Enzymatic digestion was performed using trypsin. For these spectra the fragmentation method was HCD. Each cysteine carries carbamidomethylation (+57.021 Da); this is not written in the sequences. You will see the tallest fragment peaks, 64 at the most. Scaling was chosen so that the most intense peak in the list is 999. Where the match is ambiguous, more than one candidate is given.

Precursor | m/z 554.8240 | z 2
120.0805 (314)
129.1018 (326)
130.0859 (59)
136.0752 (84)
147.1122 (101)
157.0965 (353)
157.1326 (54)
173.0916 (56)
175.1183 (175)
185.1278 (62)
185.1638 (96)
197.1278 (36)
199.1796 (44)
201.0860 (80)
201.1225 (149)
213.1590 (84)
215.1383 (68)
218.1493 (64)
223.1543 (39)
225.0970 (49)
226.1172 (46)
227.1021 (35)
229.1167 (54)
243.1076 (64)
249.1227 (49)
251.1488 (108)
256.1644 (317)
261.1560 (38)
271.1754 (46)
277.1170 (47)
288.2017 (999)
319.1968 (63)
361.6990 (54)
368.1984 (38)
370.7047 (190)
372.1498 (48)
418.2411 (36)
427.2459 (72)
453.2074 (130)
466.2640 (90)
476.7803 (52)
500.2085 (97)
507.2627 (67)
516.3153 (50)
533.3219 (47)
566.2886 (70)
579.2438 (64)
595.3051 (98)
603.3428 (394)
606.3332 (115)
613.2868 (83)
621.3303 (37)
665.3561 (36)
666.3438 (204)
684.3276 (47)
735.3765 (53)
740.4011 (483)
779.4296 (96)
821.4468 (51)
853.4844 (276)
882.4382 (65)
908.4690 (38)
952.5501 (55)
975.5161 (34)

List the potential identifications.
[Carbamyl]-IVLHSLDLR
Estimated confidence: 99%

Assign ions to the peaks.
y(1) at 175.1183; y(2) at 288.2017; y(4) at 516.3153; y(5) at 603.3428; y(6) at 740.4011; y(6)²⁺ at 370.7047; y(7) at 853.4844; y(7)²⁺ at 427.2459; y(8) at 952.5501; y(8)²⁺ at 476.7803; b(1) at 157.0965; b(2) at 256.1644; b(7) at 821.4468; y(2)-NH3 at 271.1754; y(6)-H2O²⁺ at 361.6990; y(7)-H2O²⁺ at 418.2411; a(1) at 129.1018; int(VL-CO) at 185.1638; int(SL) at 201.1225; int(VL) at 213.1590; int(LH-CO) at 223.1543; int(HS) at 225.0970; int(LD) at 229.1167; int(LH) at 251.1488; int(HSLD) at 453.2074

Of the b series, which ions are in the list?
b1, b2 and b7.

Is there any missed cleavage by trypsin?
Zero.

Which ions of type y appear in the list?
y1, y2, y4, y5, y6, y7 and y8.